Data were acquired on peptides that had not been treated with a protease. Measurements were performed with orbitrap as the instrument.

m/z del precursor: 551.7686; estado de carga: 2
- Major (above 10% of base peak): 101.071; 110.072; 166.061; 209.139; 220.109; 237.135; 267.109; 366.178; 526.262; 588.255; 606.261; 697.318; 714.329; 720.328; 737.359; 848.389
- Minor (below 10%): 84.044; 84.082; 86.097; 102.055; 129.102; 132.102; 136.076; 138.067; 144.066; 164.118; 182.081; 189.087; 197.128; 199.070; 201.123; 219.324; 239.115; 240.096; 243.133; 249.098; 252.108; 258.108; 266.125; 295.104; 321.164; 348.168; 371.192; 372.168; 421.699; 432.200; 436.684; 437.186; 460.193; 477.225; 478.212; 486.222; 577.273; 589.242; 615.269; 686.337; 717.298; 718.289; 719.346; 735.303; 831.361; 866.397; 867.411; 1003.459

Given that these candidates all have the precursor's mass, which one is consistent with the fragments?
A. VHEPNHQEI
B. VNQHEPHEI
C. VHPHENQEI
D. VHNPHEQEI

Which one? A, VHEPNHQEI. Looking at matched b and y ions, we get 11 for A, 4 for B, 7 for C and 7 for D.

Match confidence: near certain, 99%
Fragment ions: 132.10 is y1; 526.26 is y4; 737.36 is y6; 866.40 is y7; 1003.46 is y8; 237.14 is b2; 366.18 is b3; 577.27 is b5; 714.33 is b6; 421.70 is b7++; 486.22 is b8++; 243.13 is y2-H2O; 371.19 is y3-H2O; 719.35 is y6-H2O; 720.33 is y6-NH3; 848.39 is y7-H2O; 348.17 is b3-H2O; 209.14 is a2; 686.34 is a6; 239.12 is internal-HE-CO; 240.10 is internal-QE-H2O; 249.10 is internal-HE-H2O; 252.11 is internal-NH; 258.11 is internal-QE; 266.13 is internal-HQ; 267.11 is internal-HE; 606.26 is internal-PNHQE; 84.04 is E-H2O immonium; 86.10 is L/I immonium; 101.07 is Q immonium; 102.06 is E immonium; 110.07 is H immonium